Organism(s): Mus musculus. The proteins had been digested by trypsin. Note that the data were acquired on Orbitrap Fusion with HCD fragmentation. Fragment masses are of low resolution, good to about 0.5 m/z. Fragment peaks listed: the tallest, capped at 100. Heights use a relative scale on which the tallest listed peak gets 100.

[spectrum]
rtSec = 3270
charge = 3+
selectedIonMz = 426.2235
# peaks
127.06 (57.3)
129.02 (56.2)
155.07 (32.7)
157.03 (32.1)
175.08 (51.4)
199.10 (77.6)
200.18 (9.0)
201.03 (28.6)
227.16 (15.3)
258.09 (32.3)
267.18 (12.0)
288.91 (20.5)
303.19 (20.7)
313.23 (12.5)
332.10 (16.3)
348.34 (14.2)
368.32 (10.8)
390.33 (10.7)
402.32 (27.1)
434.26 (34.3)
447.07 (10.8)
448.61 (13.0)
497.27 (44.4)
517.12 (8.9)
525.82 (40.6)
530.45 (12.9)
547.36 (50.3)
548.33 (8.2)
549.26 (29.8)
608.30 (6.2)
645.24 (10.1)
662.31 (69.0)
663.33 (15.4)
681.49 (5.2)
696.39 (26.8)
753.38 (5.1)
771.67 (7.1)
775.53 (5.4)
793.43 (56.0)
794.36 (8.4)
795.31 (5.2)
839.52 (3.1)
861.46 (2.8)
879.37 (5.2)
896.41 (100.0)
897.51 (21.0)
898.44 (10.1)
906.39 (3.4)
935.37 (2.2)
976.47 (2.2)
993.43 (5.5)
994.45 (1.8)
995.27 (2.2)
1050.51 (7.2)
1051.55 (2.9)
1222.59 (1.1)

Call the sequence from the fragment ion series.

Taking the precursor at m/z 426.2235 with its charge of 3+, we get a neutral mass of 1275.649 Da.

The y series goes from the C-terminus, and its starting value is water plus a proton (19.018):
y1 175.08: +156.06 = R
y2 303.19: +128.11 = K/Q
y3 434.26: +131.07 = M
y4 547.36: +113.10 = L/I
y5 662.31: +114.95 = D
y6 793.43: +131.12 = M
y7 896.41: +102.98 = C
y8 993.43: +97.02 = P
y9 1050.51: +57.08 = G
Final y -> MH+: 226.15 = a gap (could be E + P, or L/I + L/I, in either order)

What the steps support is [226.15]GPCMDLM(K/Q)R; they leave the rest open. Each L may be isoleucine.

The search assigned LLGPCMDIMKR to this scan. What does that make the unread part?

226.15 = LL (calculated 226.168)
Peptide mass: 1275.650 Da (calculated).

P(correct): 0.99
Matched peaks: y1-H2O (157.03), y1 (175.08), a2 (199.10), b2 (227.16), b3-NH3 (267.18), y2 (303.19), y8^3 or y5^2 (332.10), y3 (434.26), y7^2 (448.61), y8^2 (497.27), y9^2 (525.82), y4 (547.36), y4 isotope (548.33), y5 (662.31), y5 isotope (663.33), y6 (793.43), y6 isotope (794.36), y7-NH3 (879.37), y7 (896.41), y7 isotope (897.51), y8-NH3 (976.47), y8 (993.43), y8 isotope (994.45), y9 (1050.51), y9 isotope (1051.55)